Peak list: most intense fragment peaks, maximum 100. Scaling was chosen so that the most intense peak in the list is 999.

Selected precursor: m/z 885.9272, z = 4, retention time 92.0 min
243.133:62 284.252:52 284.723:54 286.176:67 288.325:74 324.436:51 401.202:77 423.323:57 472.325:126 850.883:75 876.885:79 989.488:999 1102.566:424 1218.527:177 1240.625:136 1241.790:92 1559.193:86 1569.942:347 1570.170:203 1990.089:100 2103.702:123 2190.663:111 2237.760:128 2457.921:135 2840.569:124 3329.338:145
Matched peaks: 243.133 is int EI | 286.176 is b3 | 401.202 is b4 | 472.325 is y4 | 989.488 is y9 | 1102.566 is y10 | 1218.527 is b11
Candidate: SVVDMSQVEQDVEILWDAGEAHLGTDEDAIIR [0.60]; something else [0.40]
Neutral mass: 3539.680 Da

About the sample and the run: The sample was obtained from Schistosoma mansoni. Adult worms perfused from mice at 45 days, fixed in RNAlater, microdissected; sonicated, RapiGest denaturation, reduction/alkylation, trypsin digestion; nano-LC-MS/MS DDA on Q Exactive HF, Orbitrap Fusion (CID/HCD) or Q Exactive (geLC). Experimental condition: material: esophageal fragment; time: adult, 45 days after mouse infection. The sample was digested using trypsin.